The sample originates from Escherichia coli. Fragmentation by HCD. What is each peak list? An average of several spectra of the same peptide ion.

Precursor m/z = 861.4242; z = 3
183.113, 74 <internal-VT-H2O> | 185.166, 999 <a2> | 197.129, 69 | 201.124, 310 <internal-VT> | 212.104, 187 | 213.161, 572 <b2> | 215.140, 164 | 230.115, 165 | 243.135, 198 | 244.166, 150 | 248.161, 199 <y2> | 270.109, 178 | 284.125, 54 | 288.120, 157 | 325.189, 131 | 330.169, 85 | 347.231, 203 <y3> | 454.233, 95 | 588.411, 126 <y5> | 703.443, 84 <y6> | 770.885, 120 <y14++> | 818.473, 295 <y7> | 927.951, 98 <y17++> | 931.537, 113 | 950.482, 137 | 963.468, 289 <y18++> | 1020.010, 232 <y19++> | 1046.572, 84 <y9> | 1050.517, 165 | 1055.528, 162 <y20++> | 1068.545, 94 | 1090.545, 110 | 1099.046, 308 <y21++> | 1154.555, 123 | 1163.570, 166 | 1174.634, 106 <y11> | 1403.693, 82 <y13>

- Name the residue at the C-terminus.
  It is lysine (K).

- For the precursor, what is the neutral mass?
  Using (m/z − 1.00728) × 3, the mass is 2581.251 Da.

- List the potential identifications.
  VLE(+43.99)SAIANAEHNDGADIDDLKVTK
Probability correct: 99%

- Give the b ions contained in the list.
  b2.

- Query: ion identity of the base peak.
  The peak at m/z 185.166 is the ion a2, which here means the first 2 residues (VL), charge 1+, minus CO.

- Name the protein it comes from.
  Large ribosomal subunit protein uL22 (rplV, P61175), residues 50 to 73.

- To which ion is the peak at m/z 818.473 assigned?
  The peak at m/z 818.473 is the ion y7, which here means the last 7 residues (DDLKVTK), charge 1+.